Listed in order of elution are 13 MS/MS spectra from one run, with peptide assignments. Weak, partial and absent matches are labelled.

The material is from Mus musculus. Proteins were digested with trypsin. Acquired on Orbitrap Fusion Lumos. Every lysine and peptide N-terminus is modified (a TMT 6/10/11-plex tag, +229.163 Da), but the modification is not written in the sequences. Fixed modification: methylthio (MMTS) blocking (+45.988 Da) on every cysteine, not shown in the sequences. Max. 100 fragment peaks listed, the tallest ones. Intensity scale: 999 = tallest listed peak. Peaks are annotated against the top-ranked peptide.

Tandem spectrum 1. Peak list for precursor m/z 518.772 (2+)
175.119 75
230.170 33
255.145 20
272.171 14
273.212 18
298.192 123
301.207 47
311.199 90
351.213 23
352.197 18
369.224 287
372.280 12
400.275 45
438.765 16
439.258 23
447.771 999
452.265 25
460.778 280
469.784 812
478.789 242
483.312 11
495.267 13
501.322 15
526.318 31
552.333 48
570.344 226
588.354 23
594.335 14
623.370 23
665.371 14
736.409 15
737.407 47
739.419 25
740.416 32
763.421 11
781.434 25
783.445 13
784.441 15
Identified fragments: 175.119 (y1 +R) | 272.171 (y2 +P) | 369.224 (y3 +P) | 301.207 (b1 +A) | 400.275 (b2 +V) | 501.322 (b3 +T) | 255.145 (y2-NH3) | 351.213 (y3-H2O) | 352.197 (y3-NH3) | 483.312 (b3-H2O) | 570.344 (b4-H3PO4) | 273.212 (a1) | 372.280 (a2) | 469.784 (prec-H3PO4++) | 230.170 (tag ion)
First choice: AVTS(ph)PPR - 99%
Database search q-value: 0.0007 | Protein's organism: Mus musculus | Observed mass: 1035.529 Da

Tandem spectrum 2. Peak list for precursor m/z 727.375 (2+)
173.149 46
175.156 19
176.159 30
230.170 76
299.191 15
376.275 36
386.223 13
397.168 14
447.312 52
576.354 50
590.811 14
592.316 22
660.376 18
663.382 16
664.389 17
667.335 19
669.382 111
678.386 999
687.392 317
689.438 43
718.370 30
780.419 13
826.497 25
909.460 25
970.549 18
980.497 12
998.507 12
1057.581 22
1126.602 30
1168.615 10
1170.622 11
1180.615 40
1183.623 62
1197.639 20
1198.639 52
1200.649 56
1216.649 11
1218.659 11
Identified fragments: 376.275 (y1 +K) | 447.312 (y2 +A) | 576.354 (y3 +E) | 689.438 (y4 +L) | 826.497 (y5 +H) | 970.549 (y7 +GS) | 1057.581 (y8 +S) | 397.168 (b1 +S(ph)) | 386.223 (b2-H3PO4) | 667.335 (b5-H3PO4) | 780.419 (b6-H3PO4) | 909.460 (b7-H3PO4) | 980.497 (b8-H3PO4) | 678.386 (prec-H3PO4++) | 718.370 (prec-H2O++) | 230.170 (tag ion)
First choice: S(ph)SGSHLEAK - 99%
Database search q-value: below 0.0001 | Protein's organism: Mus musculus | Observed mass: 1452.735 Da

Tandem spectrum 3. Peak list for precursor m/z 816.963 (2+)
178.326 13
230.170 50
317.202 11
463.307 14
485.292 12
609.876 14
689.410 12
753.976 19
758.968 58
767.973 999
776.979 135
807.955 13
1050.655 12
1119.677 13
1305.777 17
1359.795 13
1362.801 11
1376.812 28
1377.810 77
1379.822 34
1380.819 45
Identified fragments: 463.307 (y2 +SK) | 1050.655 (y5 +KTE) | 317.202 (b1 +S) | 1119.677 (y6-H3PO4) | 609.876 (y7-H3PO4++) | 485.292 (b3-H3PO4) | 767.973 (prec-H3PO4++) | 807.955 (prec-H2O++) | 230.170 (tag ion)
First choice: SVS(ph)KTESK - 95%
Protein's organism: Mus musculus | Observed mass: 1631.911 Da

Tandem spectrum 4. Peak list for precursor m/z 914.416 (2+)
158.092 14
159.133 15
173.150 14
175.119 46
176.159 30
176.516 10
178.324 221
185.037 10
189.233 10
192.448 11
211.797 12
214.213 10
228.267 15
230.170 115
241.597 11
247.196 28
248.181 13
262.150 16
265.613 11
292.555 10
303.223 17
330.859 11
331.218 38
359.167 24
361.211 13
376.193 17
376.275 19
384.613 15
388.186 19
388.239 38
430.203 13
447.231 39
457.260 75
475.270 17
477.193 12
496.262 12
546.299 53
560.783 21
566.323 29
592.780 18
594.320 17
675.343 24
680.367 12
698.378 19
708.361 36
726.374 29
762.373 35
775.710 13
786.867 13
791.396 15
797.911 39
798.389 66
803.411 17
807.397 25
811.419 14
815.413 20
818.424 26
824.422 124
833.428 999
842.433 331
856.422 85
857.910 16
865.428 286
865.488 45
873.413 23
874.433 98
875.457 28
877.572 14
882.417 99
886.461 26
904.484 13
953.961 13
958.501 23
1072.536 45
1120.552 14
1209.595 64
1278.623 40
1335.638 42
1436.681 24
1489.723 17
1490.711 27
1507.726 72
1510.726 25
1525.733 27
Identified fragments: 175.119 (y1 +R) | 262.150 (y2 +S) | 376.193 (y3 +N) | 447.231 (y4 +A) | 546.299 (y5 +V) | 675.343 (y6 +E) | 762.373 (y7 +S) | 875.457 (y8 +L) | 331.218 (b1 +T) | 388.239 (b2 +G) | 158.092 (y1-NH3) | 359.167 (y3-NH3) | 430.203 (y4-NH3) | 958.501 (y9-CH4SO) | 1072.536 (y10-CH4SO) | 1209.595 (y11-CH4SO) | 457.260 (b3-H3PO4) | 594.320 (b4-H3PO4) | 708.361 (b5-H3PO4) | 592.780 (b9-H3PO4++) | 303.223 (a1) | 865.428 (prec-H3PO4++) | 882.417 (prec-CH4SO++) | 230.170 (tag ion)
First choice: TGS(ph)HNM(ox)LSEVANSR - 95%
Protein's organism: Mus musculus | Observed mass: 1826.817 Da

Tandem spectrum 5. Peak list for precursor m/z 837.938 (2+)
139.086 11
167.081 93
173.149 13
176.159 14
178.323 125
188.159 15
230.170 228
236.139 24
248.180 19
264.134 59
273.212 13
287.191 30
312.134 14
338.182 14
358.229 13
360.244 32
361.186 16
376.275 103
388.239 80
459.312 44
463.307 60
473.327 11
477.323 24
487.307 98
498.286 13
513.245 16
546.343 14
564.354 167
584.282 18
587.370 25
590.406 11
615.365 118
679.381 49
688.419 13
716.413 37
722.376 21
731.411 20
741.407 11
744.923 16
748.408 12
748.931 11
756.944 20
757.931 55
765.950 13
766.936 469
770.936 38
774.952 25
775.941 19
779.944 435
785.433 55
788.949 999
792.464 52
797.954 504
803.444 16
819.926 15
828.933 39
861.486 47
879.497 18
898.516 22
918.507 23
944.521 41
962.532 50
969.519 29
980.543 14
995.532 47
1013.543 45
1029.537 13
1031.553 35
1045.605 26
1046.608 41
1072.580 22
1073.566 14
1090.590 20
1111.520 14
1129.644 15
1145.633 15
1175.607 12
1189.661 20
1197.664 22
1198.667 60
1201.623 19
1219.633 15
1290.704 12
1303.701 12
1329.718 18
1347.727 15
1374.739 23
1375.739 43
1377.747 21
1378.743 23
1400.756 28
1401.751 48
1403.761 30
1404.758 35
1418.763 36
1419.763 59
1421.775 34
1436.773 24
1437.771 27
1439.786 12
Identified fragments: 376.275 (y1 +K) | 463.307 (y2 +S) | 564.354 (y3 +T) | 679.381 (y4 +D) | 792.464 (y5 +L) | 287.191 (b1 +G) | 388.239 (b2 +T) | 487.307 (b3 +V) | 615.365 (b4 +Q) | 716.413 (b5 +T) | 1111.520 (b8 +S(ph)LD) | 546.343 (y3-H2O) | 861.486 (y6-H3PO4) | 962.532 (y7-H3PO4) | 1090.590 (y8-H3PO4) | 1189.661 (y9-H3PO4) | 1290.704 (y10-H3PO4) | 785.433 (b6-H3PO4) | 898.516 (b7-H3PO4) | 1013.543 (b8-H3PO4) | 1201.623 (b10-H3PO4) | 360.244 (a2) | 459.312 (a3) | 587.370 (a4) | 688.419 (a5) | 788.949 (prec-H3PO4++) | 828.933 (prec-H2O++) | 230.170 (tag ion)
First choice: GTVQTS(ph)LDTSK - 90%; else GTVQT(ph)SLDTSK - 10%
The doubt is over which residue is modified.
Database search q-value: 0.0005 | Protein's organism: Mus musculus | Observed mass: 1673.861 Da

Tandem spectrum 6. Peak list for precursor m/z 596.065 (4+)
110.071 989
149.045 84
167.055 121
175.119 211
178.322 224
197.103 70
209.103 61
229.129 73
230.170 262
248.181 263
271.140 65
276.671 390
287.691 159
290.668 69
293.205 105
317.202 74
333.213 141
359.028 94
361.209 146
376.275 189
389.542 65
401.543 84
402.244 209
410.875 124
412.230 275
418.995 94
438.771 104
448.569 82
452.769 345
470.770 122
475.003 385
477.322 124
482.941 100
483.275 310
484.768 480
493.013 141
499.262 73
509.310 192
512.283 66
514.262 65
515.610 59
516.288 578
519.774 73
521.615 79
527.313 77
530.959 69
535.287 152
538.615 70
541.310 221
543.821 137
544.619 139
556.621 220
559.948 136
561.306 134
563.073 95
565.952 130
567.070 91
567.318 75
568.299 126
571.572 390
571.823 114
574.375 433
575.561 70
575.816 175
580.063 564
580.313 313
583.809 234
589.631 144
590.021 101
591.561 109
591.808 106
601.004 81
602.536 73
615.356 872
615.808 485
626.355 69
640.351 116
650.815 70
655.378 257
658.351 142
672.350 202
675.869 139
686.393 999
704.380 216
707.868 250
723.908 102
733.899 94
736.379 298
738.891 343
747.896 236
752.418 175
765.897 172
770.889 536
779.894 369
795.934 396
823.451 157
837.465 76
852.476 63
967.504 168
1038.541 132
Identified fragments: 175.119 (y1 +R) | 402.244 (y4 +GVA) | 516.288 (y5 +N) | 615.356 (y6 +V) | 686.393 (y7 +A) | 823.451 (y8 +H) | 412.230 (y8++) | 967.504 (y10 +GS) | 1038.541 (y11 +A) | 519.774 (y11++) | 650.815 (y13++ +CI) | 484.768 (b6++) | 541.310 (b7++ +L) | 361.209 (b7+++) | 615.808 (b8++ +C) | 410.875 (b8+++) | 672.350 (b9++ +I) | 448.569 (b9+++) | 707.868 (b10++ +A) | 736.379 (b11++ +G) | 779.894 (b12++ +S) | 565.952 (b13+++ +H) | 589.631 (b14+++ +A) | 229.129 (y2-NH3) | 499.262 (y5-NH3) | 770.889 (b12-H2O++) | 580.063 (prec-CH4SO++++) | 591.561 (prec-H2O++++) | 591.808 (prec-NH3++++) | 209.103 (internal-AH) | 271.140 (internal-VNG) | 110.071 (H immonium) | 230.170 (tag ion) | 580.313 (prec-CH4SO++++ 13C)
First choice: RINM(ox)AHLCIAGSHAVNGVAR - 99%
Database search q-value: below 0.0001 | Observed mass: 2380.231 Da

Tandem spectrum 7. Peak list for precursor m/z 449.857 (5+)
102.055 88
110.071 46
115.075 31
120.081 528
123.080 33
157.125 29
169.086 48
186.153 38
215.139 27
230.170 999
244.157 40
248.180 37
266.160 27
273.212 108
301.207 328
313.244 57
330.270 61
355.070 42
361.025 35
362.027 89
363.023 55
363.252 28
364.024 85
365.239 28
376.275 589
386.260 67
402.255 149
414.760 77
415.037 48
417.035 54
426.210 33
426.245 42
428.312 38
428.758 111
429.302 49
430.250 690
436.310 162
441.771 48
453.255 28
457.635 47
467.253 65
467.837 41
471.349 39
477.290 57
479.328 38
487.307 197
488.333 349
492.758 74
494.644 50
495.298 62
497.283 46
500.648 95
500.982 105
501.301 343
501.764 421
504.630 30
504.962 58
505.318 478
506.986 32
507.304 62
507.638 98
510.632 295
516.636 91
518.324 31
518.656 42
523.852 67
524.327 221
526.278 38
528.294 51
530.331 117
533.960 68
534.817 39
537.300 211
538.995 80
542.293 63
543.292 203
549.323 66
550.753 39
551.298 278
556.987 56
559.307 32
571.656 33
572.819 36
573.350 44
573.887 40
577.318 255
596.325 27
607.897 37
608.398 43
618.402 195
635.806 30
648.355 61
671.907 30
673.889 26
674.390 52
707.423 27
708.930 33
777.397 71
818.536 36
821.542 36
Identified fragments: 376.275 (y1 +K) | 505.318 (y2 +E) | 618.402 (y3 +L) | 488.333 (y4++ +K) | 523.852 (y5++ +A) | 556.987 (y10+++) | 301.207 (b1 +A) | 430.250 (b2 +E) | 577.318 (b3 +F) | 648.355 (b4 +A) | 777.397 (b5 +E) | 467.253 (b6++ +R) | 550.753 (b7++ +S(ph)) | 635.806 (b9++ +VA) | 543.292 (b10+++ +K) | 487.307 (y2-H2O) | 244.157 (y2-H2O++) | 479.328 (y4-H2O++) | 607.897 (y7-H3PO4++) | 559.307 (b3-H2O) | 501.764 (b7-H3PO4++) | 551.298 (b8-H3PO4++) | 273.212 (a1) | 402.255 (a2) | 549.323 (a3) | 429.302 (internal-AK) | 471.349 (internal-KL) | 102.055 (E immonium) | 120.081 (F immonium) | 230.170 (tag ion) | 608.398 (y7-H3PO4++ 13C)
First choice: AEFAERS(ph)VAKLEK - 99%
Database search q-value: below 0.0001 | Observed mass: 2244.249 Da

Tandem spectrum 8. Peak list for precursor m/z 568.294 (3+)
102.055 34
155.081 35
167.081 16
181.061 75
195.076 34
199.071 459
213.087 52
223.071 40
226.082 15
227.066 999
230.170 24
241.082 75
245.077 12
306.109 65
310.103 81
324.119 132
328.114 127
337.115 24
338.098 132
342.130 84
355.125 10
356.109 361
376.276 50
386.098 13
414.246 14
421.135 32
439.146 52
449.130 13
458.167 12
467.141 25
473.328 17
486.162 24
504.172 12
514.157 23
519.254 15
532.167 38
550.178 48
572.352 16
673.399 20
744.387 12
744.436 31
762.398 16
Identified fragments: 572.352 (y5) | 673.399 (y6 +T) | 744.436 (y7 +A) | 762.398 (b5-H3PO4) | 230.170 (tag ion)
First choice: QFSST(ph)VATGQVLR - 35%; else QFSS(ph)TVATGQVLR - 30%; else QFS(ph)STVATGQVLR - 25%
The doubt is over which residue is modified.
Protein's organism: Mus musculus | Observed mass: 1701.860 Da

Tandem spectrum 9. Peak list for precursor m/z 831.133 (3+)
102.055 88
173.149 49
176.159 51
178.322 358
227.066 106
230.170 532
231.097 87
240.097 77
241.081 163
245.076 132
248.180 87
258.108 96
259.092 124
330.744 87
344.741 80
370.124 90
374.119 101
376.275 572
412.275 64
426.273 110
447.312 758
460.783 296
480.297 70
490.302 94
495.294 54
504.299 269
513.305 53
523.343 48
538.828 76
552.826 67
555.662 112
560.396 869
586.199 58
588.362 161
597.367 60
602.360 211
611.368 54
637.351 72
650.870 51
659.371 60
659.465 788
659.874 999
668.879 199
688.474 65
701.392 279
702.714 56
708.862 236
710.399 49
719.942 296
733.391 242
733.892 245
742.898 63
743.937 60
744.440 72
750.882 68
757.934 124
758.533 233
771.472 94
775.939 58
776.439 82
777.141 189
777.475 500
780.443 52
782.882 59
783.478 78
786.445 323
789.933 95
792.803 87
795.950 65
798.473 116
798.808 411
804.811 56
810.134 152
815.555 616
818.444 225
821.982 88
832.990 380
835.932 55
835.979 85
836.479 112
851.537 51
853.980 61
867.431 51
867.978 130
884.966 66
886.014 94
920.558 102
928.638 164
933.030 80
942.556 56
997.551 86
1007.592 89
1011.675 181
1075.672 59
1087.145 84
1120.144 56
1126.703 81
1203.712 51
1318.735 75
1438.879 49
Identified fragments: 376.275 (y1 +K) | 447.312 (y2 +A) | 560.396 (y3 +L) | 659.465 (y4 +V) | 758.533 (y5 +V) | 815.555 (y6 +G) | 928.638 (y7 +L) | 1075.672 (y8 +M(ox)) | 688.474 (b2 +TK) | 344.741 (b2++) | 851.537 (b3 +Y) | 426.273 (b3++) | 708.862 (b8++) | 867.431 (b11++ +M(ox)LG) | 1011.675 (y8-CH4SO) | 1126.703 (y9-CH4SO) | 920.558 (b4-H3PO4) | 460.783 (b4-H3PO4++) | 1007.592 (b5-H3PO4) | 504.299 (b5-H3PO4++) | 552.826 (b6-H3PO4++) | 1203.712 (b7-H3PO4) | 602.360 (b7-H3PO4++) | 1318.735 (b8-H3PO4) | 659.874 (b8-H3PO4++) | 733.391 (b9-H3PO4++) | 789.933 (b10-H3PO4++) | 818.444 (b11-H3PO4++) | 867.978 (b12-H3PO4++) | 798.473 (prec-H3PO4+++) | 230.170 (tag ion) | 733.892 (b9-H3PO4++ 13C)
First choice: TKYS(ph)SPVDM(ox)LGVVLAK - 90%; else TKYSS(ph)PVDM(ox)LGVVLAK - 10%
The doubt is over which residue is modified.
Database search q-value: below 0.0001 | Protein's organism: Mus musculus | Observed mass: 2490.377 Da

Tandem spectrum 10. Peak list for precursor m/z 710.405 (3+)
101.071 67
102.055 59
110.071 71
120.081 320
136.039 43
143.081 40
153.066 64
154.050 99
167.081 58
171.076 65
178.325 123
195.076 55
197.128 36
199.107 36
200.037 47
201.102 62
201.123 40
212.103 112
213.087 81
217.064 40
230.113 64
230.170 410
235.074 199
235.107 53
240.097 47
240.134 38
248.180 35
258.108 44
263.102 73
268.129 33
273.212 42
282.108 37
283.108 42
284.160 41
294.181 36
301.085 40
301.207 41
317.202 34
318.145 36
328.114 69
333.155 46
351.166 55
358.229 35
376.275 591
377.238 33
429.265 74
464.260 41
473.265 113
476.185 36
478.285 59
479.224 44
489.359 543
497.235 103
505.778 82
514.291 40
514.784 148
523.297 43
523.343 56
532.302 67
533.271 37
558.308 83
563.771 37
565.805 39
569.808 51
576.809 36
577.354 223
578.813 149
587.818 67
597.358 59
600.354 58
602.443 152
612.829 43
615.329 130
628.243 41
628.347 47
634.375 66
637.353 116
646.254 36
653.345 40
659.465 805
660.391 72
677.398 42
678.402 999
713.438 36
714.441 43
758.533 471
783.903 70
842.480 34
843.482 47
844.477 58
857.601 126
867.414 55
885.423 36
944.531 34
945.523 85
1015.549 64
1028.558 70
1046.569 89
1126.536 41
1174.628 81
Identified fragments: 376.275 (y1 +K) | 489.359 (y2 +L) | 602.443 (y3 +I) | 659.465 (y4 +G) | 758.533 (y5 +V) | 857.601 (y6 +V) | 377.238 (b1 +F) | 478.285 (b2 +T) | 577.354 (b3 +V) | 678.402 (b4 +T) | 660.391 (b4-H2O) | 844.477 (b6-H3PO4) | 945.523 (b7-H3PO4) | 1046.569 (b8-H3PO4) | 1126.536 (b8-H2O) | 1174.628 (b9-H3PO4) | 199.107 (internal-TP) | 201.123 (internal-TV) | 212.103 (internal-TQ-H2O) | 230.113 (internal-TQ) | 101.071 (Q immonium) | 120.081 (F immonium) | 230.170 (tag ion)
First choice: FTVTPS(ph)TTQVVGILK - 80%; else FTVTPST(ph)TQVVGILK - 15%
The doubt is over which residue is modified.
Protein's organism: Mus musculus | Observed mass: 2128.193 Da

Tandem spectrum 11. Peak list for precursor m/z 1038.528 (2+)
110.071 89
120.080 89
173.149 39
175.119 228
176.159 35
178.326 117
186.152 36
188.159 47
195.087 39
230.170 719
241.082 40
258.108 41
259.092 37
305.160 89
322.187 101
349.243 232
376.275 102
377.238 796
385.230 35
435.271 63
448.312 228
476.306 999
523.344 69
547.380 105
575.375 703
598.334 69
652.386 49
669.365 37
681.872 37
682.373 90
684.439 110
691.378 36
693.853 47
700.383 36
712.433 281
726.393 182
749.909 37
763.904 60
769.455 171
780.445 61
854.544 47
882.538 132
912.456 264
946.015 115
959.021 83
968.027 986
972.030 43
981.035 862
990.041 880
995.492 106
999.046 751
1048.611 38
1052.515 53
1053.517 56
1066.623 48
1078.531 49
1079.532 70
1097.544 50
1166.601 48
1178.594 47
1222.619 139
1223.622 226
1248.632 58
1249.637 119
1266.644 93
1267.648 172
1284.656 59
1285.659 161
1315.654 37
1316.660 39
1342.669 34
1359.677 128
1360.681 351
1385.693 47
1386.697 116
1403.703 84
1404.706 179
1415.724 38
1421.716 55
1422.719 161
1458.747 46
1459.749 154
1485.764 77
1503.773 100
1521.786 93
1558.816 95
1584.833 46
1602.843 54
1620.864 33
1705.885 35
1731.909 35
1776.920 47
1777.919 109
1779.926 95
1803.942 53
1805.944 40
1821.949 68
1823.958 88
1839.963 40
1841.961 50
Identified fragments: 175.119 (y1 +R) | 322.187 (y2 +F) | 435.271 (y3 +I) | 598.334 (y4 +Y) | 726.393 (y5 +Q) | 912.456 (y7 +GE) | 377.238 (b1 +F) | 476.306 (b2 +V) | 575.375 (b3 +V) | 712.433 (b4 +H) | 769.455 (b5 +G) | 882.538 (b6 +L) | 305.160 (y2-NH3) | 995.492 (y8-H3PO4) | 1266.644 (y11-H3PO4) | 1403.703 (y12-H3PO4) | 1066.623 (b8-H3PO4) | 349.243 (a1) | 448.312 (a2) | 547.380 (a3) | 684.439 (a4) | 854.544 (a6) | 110.071 (H immonium) | 120.080 (F immonium) | 230.170 (tag ion)
First choice: FVVHGLTT(ph)GEQYIFR - 95%
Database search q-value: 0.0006 | Protein's organism: Mus musculus | Observed mass: 2075.041 Da

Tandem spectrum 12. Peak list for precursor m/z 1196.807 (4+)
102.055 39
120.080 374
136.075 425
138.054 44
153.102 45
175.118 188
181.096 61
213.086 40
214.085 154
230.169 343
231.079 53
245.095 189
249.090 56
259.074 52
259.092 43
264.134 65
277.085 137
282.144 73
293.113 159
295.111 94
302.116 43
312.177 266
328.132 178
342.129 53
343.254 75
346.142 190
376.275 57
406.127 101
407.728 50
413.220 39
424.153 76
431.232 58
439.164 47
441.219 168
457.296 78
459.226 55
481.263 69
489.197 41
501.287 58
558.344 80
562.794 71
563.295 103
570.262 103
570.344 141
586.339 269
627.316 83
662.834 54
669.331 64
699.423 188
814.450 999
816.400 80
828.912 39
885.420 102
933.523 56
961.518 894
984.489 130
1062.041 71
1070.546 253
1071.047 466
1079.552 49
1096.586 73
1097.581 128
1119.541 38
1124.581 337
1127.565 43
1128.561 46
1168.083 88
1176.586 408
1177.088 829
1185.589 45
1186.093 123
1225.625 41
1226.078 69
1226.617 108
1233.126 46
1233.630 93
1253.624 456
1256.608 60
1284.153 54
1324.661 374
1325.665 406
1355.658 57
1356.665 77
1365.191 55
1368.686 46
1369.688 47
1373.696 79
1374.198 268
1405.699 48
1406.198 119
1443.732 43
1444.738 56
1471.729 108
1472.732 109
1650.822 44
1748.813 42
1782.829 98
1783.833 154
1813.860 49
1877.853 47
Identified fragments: 175.118 (y1 +R) | 312.177 (y2 +H) | 441.219 (y3 +E) | 570.262 (y4 +E) | 669.331 (y5 +V) | 816.400 (y6 +F) | 1119.541 (y16++) | 343.254 (b1 +L) | 457.296 (b2 +N) | 586.339 (b3 +E) | 699.423 (b4 +I) | 814.450 (b5 +D) | 961.518 (b6 +F) | 1124.581 (b7 +Y) | 1253.624 (b8 +E) | 1324.661 (b9 +A) | 1471.729 (b10 +F) | 885.420 (y7-H3PO4) | 984.489 (y8-H3PO4) | 1097.581 (y9-H3PO4) | 1226.617 (y10-H3PO4) | 1355.658 (y11-H3PO4) | 1782.829 (y15-H3PO4) | 1070.546 (y16-H3PO4++) | 1176.586 (y18-H3PO4++) | 1233.126 (y19-H3PO4++) | 1405.699 (y22-H3PO4++) | 558.344 (a3) | 933.523 (a6) | 1096.586 (a7) | 1225.625 (a8) | 1443.732 (a10) | 213.086 (internal-PD) | 231.079 (internal-M(ox)T-H2O) | 245.095 (internal-PM(ox)) | 249.090 (internal-M(ox)T) | 259.074 (internal-M(ox)E-H2O) | 259.092 (internal-EE) | 277.085 (internal-M(ox)E) | 293.113 (internal-YE) | 295.111 (internal-FM(ox)) | 328.132 (internal-PM(ox)T-H2O) | 346.142 (internal-PM(ox)T) | 406.127 (internal-M(ox)EE) | 424.153 (internal-FM(ox)E) | 459.226 (internal-PM(ox)TI) | 570.344 (internal-PDK) | 102.055 (E immonium) | 120.080 (F immonium) | 136.075 (Y immonium) | 230.169 (tag ion) | 1071.047 (y16-H3PO4++ 13C) | 1177.088 (y18-H3PO4++ 13C) | 1233.630 (y19-H3PO4++ 13C) | 1325.665 (b9 13C) | 1356.665 (y11-H3PO4 13C) | 1406.198 (y22-H3PO4++ 13C) | 1444.738 (a10 13C) | 1472.732 (b10 13C) | 1783.833 (y15-H3PO4 13C)
First choice: LNEIDFYEAFM(ox)EEPM(ox)TIPDKPNSEEEIVS(ph)FVEEHR - 99%
Protein's organism: Mus musculus | Observed mass: 4783.199 Da

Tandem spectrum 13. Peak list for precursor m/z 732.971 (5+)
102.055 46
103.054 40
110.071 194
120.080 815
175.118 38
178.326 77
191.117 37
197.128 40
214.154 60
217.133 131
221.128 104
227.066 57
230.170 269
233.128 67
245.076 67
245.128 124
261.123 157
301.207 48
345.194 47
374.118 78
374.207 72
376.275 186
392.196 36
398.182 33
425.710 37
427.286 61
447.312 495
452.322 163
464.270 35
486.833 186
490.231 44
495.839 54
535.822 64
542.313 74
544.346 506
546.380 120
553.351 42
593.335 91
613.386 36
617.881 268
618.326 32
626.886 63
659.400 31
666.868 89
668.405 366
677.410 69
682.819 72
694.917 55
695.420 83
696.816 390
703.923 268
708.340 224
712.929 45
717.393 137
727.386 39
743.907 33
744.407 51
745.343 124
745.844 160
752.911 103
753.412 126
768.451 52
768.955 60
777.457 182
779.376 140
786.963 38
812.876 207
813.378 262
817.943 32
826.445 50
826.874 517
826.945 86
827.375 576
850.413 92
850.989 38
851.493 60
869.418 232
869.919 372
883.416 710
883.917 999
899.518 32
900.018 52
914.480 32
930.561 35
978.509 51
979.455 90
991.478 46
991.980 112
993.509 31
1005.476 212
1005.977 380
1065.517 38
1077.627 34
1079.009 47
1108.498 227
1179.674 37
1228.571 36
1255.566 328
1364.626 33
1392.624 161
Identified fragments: 376.275 (y1 +K) | 447.312 (y2 +A) | 546.380 (y3 +V) | 452.322 (y4++ +K) | 535.822 (y5++ +S(ph)) | 593.335 (y6++ +D) | 666.868 (y7++ +F) | 717.393 (y8++ +T) | 752.911 (y9++ +A) | 826.445 (y10++ +F) | 301.207 (b1 +A) | 464.270 (b2 +Y) | 708.340 (b4 +ED) | 779.376 (b5 +A) | 850.413 (b6 +A) | 979.455 (b7 +E) | 1108.498 (b8 +E) | 1255.566 (b9 +F) | 1392.624 (b10 +H) | 696.816 (b10++) | 745.343 (b11++ +P) | 826.874 (b12++ +Y) | 883.416 (b13++ +I) | 1005.476 (b15++ +PF) | 1079.009 (b16++ +F) | 486.833 (y5-H3PO4++) | 544.346 (y6-H3PO4++) | 617.881 (y7-H3PO4++) | 668.405 (y8-H3PO4++) | 703.923 (y9-H3PO4++) | 743.907 (y9-H2O++) | 777.457 (y10-H3PO4++) | 850.989 (y11-H3PO4++) | 899.518 (y12-H3PO4++) | 1364.626 (a10) | 217.133 (internal-PF-CO) | 227.066 (internal-ED-H2O) | 233.128 (internal-PY-CO) | 245.076 (internal-ED) | 245.128 (internal-PF) | 261.123 (internal-PY) | 374.207 (internal-PYI) | 392.196 (internal-PFF) | 398.182 (internal-HPY) | 618.326 (internal-PYIPF) | 102.055 (E immonium) | 110.071 (H immonium) | 120.080 (F immonium) | 230.170 (tag ion) | 744.407 (y9-H2O++ 13C) | 745.844 (b11++ 13C) | 753.412 (y9++ 13C) | 826.945 (y10++ 13C) | 827.375 (b12++ 13C) | 851.493 (y11-H3PO4++ 13C) | 883.917 (b13++ 13C) | 900.018 (y12-H3PO4++ 13C) | 1005.977 (b15++ 13C)
First choice: AYEDAAEEFHPYIPFFATFDS(ph)KVAK - 99%
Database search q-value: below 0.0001 | Protein's organism: Mus musculus | Observed mass: 3659.819 Da